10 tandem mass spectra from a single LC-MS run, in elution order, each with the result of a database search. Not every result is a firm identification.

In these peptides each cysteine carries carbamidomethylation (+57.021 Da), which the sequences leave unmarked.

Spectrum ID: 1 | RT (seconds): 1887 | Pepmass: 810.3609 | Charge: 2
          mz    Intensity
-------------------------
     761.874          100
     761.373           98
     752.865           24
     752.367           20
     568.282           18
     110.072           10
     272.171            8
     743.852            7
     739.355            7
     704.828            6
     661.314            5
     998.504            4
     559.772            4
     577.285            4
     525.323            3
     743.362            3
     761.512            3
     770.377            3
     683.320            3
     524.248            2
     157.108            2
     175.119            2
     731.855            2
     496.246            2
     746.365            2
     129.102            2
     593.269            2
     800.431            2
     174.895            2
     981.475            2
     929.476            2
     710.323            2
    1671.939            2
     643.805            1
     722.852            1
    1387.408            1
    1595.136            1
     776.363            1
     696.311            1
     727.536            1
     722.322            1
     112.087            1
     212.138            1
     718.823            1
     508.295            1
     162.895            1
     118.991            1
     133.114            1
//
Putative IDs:
#1 LSGEHS(ph)ESSTPRPR, probable
Monoisotopic mass: 1618.7101 Da
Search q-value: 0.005
Protein: Pogo transposable element with ZNF domain (POGZ, Q7Z3K3)
Protein positions: 1359-1372
Ions assigned:
- H immonium, 110.072
- R-NH3 immonium, 112.087
- y1-H2O, 157.108
- y1, 175.119
- y2, 272.171
- a5, 496.246
- y4-NH3, 508.295
- b5, 524.248
- y4, 525.323
- y10-H3PO4 2+, 568.282
- b6-H3PO4, 593.269
- y12-H3PO4 2+, 661.314
- y13-H3PO4 2+, 704.828
- prec-H3PO4 2+, 761.373
- prec-H3PO4 2+ M+1, 761.874
- y7, 800.431
- y8, 929.476
- y9-H3PO4, 998.504

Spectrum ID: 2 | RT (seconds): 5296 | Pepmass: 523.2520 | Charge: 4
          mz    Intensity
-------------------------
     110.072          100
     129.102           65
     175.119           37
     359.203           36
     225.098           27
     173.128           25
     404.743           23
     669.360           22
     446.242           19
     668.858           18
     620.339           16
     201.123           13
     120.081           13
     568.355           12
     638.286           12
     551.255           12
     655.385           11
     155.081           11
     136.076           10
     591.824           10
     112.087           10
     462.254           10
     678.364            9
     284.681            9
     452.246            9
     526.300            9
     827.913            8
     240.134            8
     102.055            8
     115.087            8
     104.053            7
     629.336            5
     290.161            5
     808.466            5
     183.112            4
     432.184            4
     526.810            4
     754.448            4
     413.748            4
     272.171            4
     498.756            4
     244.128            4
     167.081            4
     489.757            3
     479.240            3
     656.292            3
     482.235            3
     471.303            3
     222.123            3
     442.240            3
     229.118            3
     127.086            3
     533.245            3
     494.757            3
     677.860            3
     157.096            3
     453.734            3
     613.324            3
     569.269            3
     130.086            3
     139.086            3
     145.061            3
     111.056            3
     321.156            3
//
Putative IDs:
#1 HSLSGSSPGMKDIPRT(ph)PSR, probable
Monoisotopic mass: 2088.9776 Da
Protein: Serine/arginine repetitive matrix protein 2 (SRRM2, Q9UQ35)
Protein positions: 1457-1475
Ions assigned:
- M immonium, 104.053
- H immonium, 110.072
- R-NH3 immonium, 112.087
- internal PG-CO, 127.086
- internal SG, 145.061
- internal PG, 155.081
- internal SL-CO, 173.128
- y1, 175.119
- internal SL-H2O, 183.112
- internal SL, 201.123
- b2, 225.098
- internal DI, 229.118
- internal KD, 244.128
- y3, 359.203
- y7-H3PO4 2+, 404.743
- y4-H3PO4, 442.240
- y7 2+, 453.734
- y8-H3PO4 2+, 462.254
- b5, 482.235
- prec-H3PO4 4+, 498.756
- y9-H3PO4 2+, 526.300
- b6-H2O, 551.255
- b6, 569.269
- y10-H3PO4 2+, 591.824
- y11-H3PO4 2+, 620.339
- b7-H2O, 638.286
- b7, 656.292
- y12-H3PO4 2+, 668.858
- y12-H3PO4 2+ M+1, 669.360
- y16-H3PO4 2+, 827.913

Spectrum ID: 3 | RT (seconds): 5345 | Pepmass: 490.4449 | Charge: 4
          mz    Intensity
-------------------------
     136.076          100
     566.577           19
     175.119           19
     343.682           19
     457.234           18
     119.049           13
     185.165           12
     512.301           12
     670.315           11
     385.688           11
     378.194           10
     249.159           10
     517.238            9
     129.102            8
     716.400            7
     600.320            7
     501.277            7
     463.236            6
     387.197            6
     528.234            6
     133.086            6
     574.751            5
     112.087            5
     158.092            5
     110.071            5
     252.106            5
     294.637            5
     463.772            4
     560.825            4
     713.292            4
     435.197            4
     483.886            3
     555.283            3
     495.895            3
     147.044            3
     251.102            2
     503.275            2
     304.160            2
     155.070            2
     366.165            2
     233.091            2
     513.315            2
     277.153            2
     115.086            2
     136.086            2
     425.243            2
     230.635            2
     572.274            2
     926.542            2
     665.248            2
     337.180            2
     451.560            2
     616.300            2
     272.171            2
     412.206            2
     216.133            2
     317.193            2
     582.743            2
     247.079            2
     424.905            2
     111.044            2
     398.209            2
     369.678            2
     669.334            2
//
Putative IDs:
#1 YDDYRDYDS(ph)PERER, confident
Monoisotopic mass: 1957.7480 Da
Protein: RNA-binding protein 5 (RBM5, P52756)
Protein positions: 51-64
Ions assigned:
- R-NH3 immonium, 112.087
- Y immonium, 136.076
- y1-NH3, 158.092
- y1, 175.119
- y3 2+, 230.635
- a2, 251.102
- y2, 304.160
- y5 2+, 343.682
- y6-H3PO4 2+, 378.194
- internal DYR, 435.197
- y8-H3PO4 2+, 517.238
- y4-NH3, 572.274
- y9-H3PO4 2+, 574.751
- y5-NH3, 669.334
- b5, 713.292

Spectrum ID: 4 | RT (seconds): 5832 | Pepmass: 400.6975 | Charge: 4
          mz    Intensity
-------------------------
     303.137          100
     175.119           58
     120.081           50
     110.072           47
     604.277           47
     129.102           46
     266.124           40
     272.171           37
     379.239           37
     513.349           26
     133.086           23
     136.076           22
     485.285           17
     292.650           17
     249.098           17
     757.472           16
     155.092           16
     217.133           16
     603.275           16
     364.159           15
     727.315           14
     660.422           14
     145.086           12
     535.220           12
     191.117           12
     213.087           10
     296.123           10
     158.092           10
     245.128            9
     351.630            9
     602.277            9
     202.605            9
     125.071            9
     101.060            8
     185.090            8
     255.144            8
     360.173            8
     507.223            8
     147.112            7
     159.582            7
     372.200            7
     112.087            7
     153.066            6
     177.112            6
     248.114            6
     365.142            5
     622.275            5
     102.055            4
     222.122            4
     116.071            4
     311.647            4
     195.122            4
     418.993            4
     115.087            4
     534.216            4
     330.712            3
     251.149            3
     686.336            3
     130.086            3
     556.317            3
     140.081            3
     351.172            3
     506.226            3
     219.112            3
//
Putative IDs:
#1 HQPST(ph)PDPFLKPR, likely
#2 HQPS(ph)TPDPFLKPR, unlikely
The fragments leave the site open.
Protein: Histone-lysine N-methyltransferase 2D (KMT2D, O14686)
Protein positions: 2236-2248
Ions assigned, taking the likeliest candidate:
- H immonium, 110.072
- R-NH3 immonium, 112.087
- F immonium, 120.081
- y1-NH3, 158.092
- y1, 175.119
- internal PS, 185.090
- internal PD, 213.087
- internal PF-CO, 217.133
- internal PF, 245.128
- b2-H2O, 248.114
- b2-NH3, 249.098
- y2-NH3, 255.144
- b2, 266.124
- y2, 272.171
- y5 2+, 330.712
- y6 2+, 379.239
- y4, 513.349
- y5, 660.422
- y6, 757.472

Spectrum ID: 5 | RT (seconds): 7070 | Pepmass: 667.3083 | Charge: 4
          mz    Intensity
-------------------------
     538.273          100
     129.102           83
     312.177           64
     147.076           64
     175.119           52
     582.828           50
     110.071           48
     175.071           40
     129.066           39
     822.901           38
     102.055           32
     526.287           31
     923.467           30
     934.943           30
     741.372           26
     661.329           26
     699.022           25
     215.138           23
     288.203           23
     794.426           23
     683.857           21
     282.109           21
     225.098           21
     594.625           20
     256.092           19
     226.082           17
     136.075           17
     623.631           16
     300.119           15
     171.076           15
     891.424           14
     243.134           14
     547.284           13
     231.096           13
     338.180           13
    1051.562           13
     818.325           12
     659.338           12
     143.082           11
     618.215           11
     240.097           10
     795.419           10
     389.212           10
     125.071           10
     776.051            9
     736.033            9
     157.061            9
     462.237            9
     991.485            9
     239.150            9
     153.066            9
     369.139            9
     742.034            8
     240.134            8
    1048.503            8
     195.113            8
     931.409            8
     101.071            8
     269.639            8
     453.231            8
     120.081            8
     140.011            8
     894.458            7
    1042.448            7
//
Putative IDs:
#1 SSST(ph)ELLSHYDSDIKEQKPEHR, possible
#2 SSS(ph)TELLSHYDSDIKEQKPEHR, possible
#3 SS(ph)STELLSHYDSDIKEQKPEHR, unlikely
#4 S(ph)SSTELLSHYDSDIKEQKPEHR, unlikely
The fragments leave the site open.
Protein: Rho GTPase-activating protein 15 (ARHGAP15, Q53QZ3)
Protein positions: 210-231
Ions assigned, taking the likeliest candidate:
- Q immonium, 101.071
- E immonium, 102.055
- H immonium, 110.071
- Y immonium, 136.075
- a2, 147.076
- b2-H2O, 157.061
- b2, 175.071
- y1, 175.119
- internal EL-CO, 215.138
- internal SH, 225.098
- internal EL, 243.134
- y4 2+, 269.639
- y2, 312.177
- internal LSH, 338.180
- y7-H2O 2+, 453.231
- y7 2+, 462.237
- y8 2+, 526.287
- y4, 538.273
- y9 2+, 582.828
- y14 3+, 594.625
- y15 3+, 623.631
- y16 3+, 661.329
- y11 2+, 683.857
- y17 3+, 699.022
- y12 2+, 741.372
- y18 3+, 742.034
- y6, 794.426
- y13 2+, 822.901
- y14 2+, 891.424
- y7, 923.467
- y15 2+, 934.943
- y16 2+, 991.485
- y8, 1051.562

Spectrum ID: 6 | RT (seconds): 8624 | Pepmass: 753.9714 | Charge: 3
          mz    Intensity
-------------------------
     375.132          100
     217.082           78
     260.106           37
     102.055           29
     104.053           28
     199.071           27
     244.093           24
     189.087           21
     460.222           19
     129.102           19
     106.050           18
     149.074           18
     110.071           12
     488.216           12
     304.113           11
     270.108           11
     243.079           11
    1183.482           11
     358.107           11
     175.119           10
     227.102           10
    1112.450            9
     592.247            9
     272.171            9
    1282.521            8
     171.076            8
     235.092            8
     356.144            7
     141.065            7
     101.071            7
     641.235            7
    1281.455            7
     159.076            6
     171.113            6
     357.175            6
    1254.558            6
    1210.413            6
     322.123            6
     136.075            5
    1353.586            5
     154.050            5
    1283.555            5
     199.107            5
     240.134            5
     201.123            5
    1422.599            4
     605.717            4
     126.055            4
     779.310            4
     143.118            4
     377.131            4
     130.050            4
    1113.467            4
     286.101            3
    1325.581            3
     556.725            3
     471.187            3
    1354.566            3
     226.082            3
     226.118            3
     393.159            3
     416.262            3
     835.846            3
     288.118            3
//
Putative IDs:
#1 MQDIPEETES(ph)RDGEAVASES, possible
#2 MQDIPEET(ph)ESRDGEAVASES, unlikely
The fragments leave the site open.
Protein: Rho guanine nucleotide exchange factor 2 (ARHGEF2, Q92974)
Protein positions: 967-986
Ions assigned, taking the likeliest candidate:
- Q immonium, 101.071
- E immonium, 102.055
- M immonium, 104.053
- y1, 106.050
- internal AS-H2O, 141.065
- internal AV-CO, 143.118
- internal AS, 159.076
- internal AV, 171.113
- internal PE-CO, 199.107
- y2-H2O, 217.082
- internal PE, 227.102
- y2, 235.092
- b2-NH3, 243.079
- internal QD, 244.093
- b2, 260.106
- internal ASE-H2O, 270.108
- internal ASE, 288.118
- y3-H2O, 304.113
- y3, 322.123
- internal PEE, 356.144
- internal QDI, 357.175
- b3-NH3, 358.107
- b3, 375.132
- y4, 393.159
- a4, 460.222
- b4-NH3, 471.187
- b4, 488.216
- b15-H3PO4 2+, 835.846

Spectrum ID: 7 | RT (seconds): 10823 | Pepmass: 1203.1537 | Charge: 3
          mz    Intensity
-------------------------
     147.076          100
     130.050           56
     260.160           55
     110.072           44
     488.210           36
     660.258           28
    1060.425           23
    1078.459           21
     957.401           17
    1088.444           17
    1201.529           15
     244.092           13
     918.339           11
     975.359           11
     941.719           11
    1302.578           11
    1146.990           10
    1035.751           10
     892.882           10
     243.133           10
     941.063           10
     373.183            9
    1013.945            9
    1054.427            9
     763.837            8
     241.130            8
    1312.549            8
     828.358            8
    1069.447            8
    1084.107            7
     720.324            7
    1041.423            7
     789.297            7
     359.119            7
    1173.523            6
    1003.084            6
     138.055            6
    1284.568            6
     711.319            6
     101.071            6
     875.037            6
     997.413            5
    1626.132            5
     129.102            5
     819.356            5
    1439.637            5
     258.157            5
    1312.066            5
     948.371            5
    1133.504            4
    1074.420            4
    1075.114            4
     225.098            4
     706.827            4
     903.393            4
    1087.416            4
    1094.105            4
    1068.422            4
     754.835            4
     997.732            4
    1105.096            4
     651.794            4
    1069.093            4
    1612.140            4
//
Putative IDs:
#1 TRDDGDEEGLLTHSEEELEHSQDT(ph)DADDGALQ, likely
#2 TRDDGDEEGLLTHSEEELEHS(ph)QDTDADDGALQ, unlikely
The fragments leave the site open.
Protein: RNA-binding protein Raly (RALY, Q9UKM9)
Protein positions: 275-306
Ions assigned, taking the likeliest candidate:
- Q immonium, 101.071
- H immonium, 110.072
- y1-NH3, 130.050
- y1, 147.076
- internal HS, 225.098
- b2-NH3, 241.130
- y2-NH3, 243.133
- internal QD, 244.092
- b2, 258.157
- y2, 260.160
- internal ADDG, 359.119
- b3, 373.183
- b4, 488.210
- b12 2+, 651.794
- b6, 660.258
- b13-H2O 2+, 711.319
- b13 2+, 720.324
- b14-H2O 2+, 754.835
- b14 2+, 763.837
- b7, 789.297
- b15-H2O 2+, 819.356
- b15 2+, 828.358
- b16 2+, 892.882
- b8, 918.339
- b17 2+, 957.401
- b9, 975.359
- b18 2+, 1013.945
- b19-H2O 2+, 1069.447
- b19 2+, 1078.459
- b10, 1088.444
- b20 2+, 1146.990
- b11, 1201.529
- b12-H2O, 1284.568
- b12, 1302.578
- b23 2+, 1312.066
- b13, 1439.637

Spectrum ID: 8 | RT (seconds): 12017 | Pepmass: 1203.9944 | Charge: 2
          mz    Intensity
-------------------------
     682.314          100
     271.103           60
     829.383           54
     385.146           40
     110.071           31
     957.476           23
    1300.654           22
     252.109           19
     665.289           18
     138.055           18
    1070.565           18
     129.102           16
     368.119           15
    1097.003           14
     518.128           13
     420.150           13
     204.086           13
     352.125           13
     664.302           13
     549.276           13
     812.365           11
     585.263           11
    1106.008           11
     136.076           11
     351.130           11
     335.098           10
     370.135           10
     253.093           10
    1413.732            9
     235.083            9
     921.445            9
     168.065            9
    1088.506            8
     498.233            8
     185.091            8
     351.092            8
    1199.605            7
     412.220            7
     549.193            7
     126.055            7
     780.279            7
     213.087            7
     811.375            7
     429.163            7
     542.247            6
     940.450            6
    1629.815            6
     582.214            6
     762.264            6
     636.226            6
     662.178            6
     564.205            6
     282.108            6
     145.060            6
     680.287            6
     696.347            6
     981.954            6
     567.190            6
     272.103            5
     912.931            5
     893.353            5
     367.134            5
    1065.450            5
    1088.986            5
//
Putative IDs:
#1 SGSS(ph)S(ph)PDSEITELKFPSINHD, possible
#2 SGS(ph)SS(ph)PDSEITELKFPSINHD, unlikely
#3 SGS(ph)S(ph)SPDSEITELKFPSINHD, unlikely
The fragments leave the site open.
Protein: CTP synthase 1 (CTPS1, P17812)
Protein positions: 571-591
Ions assigned, taking the likeliest candidate:
- H immonium, 110.071
- b2, 145.060
- internal PS, 185.091
- internal PD, 213.087
- internal NH, 252.109
- y2-H2O, 253.093
- y2, 271.103
- y3-H2O, 367.134
- y3-NH3, 368.119
- y3, 385.146
- internal PSIN, 412.220
- internal PDSE, 429.163
- y4, 498.233
- internal PDSEI, 542.247
- internal PSINH, 549.276
- y5, 585.263
- y6-H2O, 664.302
- y6-NH3, 665.289
- y6, 682.314
- y7-H2O, 811.375
- y7-NH3, 812.365
- y7, 829.383
- y16-NH3 2+, 912.931
- y16 2+, 921.445
- y8-NH3, 940.450
- y8, 957.476
- y9, 1070.565
- y10, 1199.605
- y11, 1300.654
- y12, 1413.732
- y14, 1629.815

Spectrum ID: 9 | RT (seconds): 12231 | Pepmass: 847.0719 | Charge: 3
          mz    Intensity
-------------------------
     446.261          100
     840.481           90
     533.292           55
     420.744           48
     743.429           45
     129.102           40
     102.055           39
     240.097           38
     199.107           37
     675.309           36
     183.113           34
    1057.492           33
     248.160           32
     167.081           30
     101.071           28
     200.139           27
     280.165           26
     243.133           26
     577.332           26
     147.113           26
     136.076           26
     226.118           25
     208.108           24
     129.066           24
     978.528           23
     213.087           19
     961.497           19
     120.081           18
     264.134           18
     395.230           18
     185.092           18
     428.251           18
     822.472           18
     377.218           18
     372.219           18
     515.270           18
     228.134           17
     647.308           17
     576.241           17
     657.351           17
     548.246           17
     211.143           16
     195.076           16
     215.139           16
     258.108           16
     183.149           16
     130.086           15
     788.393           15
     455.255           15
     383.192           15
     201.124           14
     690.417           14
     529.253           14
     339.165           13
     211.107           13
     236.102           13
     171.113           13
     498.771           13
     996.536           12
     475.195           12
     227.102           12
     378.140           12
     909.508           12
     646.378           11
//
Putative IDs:
#1 TPS(ph)PLVLEGTIEQSS(ph)PPLSPTTK, probable
#2 TPS(ph)PLVLEGTIEQS(ph)SPPLSPTTK, unlikely
The fragments leave the site open.
Monoisotopic mass: 2538.1907 Da
Protein: Lymphocyte-specific protein 1 (LSP1, P33241)
Protein positions: 175-197
Ions assigned, taking the likeliest candidate:
- Q immonium, 101.071
- E immonium, 102.055
- y1-H2O, 129.102
- y1-NH3, 130.086
- y1, 147.113
- internal SP-H2O, 167.081
- a2, 171.113
- internal LS-H2O, 183.113
- internal PL-CO, 183.149
- internal SP, 185.092
- b2, 199.107
- internal LS, 201.124
- internal PL, 211.143
- internal TI, 215.139
- internal EQ-H2O, 240.097
- internal LE, 243.133
- y2, 248.160
- internal EQ, 258.108
- y7 2+, 372.219
- internal S(ph)PL, 378.140
- internal PPLS, 395.230
- y8 2+, 420.744
- y4-H2O, 428.251
- y4, 446.261
- y9-H3PO4 2+, 455.255
- internal PS(ph)PL, 475.195
- y10-H3PO4 2+, 498.771
- y5, 533.292
- a5, 548.246
- b5, 576.241
- b6-H3PO4, 577.332
- y6, 646.378
- b6, 675.309
- b7-H3PO4, 690.417
- y7, 743.429
- b7, 788.393
- y8-H2O, 822.472
- y8, 840.481
- y9-H3PO4, 909.508
- y10-H3PO4, 996.536
- b10-H2O, 1057.492

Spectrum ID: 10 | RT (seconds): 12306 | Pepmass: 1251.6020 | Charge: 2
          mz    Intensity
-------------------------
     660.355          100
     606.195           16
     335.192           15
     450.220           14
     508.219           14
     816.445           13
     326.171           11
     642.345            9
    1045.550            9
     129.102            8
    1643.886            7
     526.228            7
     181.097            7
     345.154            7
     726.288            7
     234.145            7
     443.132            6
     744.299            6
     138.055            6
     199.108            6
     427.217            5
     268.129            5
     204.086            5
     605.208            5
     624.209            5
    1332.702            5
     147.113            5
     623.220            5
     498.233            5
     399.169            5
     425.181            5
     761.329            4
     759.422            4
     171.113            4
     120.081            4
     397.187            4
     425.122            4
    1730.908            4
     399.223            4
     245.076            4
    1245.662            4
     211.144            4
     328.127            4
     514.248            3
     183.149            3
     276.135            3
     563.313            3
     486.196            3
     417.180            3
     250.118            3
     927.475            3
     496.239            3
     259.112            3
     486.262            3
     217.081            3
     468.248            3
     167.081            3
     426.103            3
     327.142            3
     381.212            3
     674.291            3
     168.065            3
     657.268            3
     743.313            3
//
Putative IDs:
#1 QFS(ph)PTMSPTLSSITQGVPLDTSK, confident
Monoisotopic mass: 2501.1761 Da
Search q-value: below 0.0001
Protein: CREB-regulated transcription coactivator 2 (CRTC2, Q53ET0)
Protein positions: 454-476
Ions assigned:
- F immonium, 120.081
- y1-H2O, 129.102
- y1, 147.113
- internal PT-CO, 171.113
- internal PT-H2O, 181.097
- internal PL-CO, 183.149
- internal PT, 199.108
- internal PL, 211.144
- internal DT, 217.081
- y2, 234.145
- b2-NH3, 259.112
- b2, 276.135
- internal PLD, 326.171
- y3, 335.192
- b3-H3PO4, 345.154
- internal SPTL, 399.223
- internal PTMS, 417.180
- b3-H2O, 425.122
- b3-NH3, 426.103
- internal PLDT, 427.217
- b3, 443.132
- y4, 450.220
- internal PLDTS, 514.248
- b5-H2O, 623.220
- b5-NH3, 624.209
- y6-H2O, 642.345
- y6, 660.355
- b6-H3PO4, 674.291
- y7, 759.422
- b7-H3PO4, 761.329
- y8, 816.445
- y9-NH3, 927.475
- y10, 1045.550
- y12, 1245.662
- y13, 1332.702
- y16, 1643.886
- y17, 1730.908

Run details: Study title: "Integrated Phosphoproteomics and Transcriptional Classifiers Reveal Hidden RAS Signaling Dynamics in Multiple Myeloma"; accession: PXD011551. Sample: Homo sapiens. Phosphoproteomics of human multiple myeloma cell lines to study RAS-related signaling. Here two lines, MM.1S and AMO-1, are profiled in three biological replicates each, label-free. Conditions of this sample: health: multiple myeloma; strain: AMO-1; extract: phosphopeptide enrichment (Fe3+-IMAC). Digestion of the proteins employed trypsin. The spectra come from Q Exactive Plus, and fragmentation was by HCD.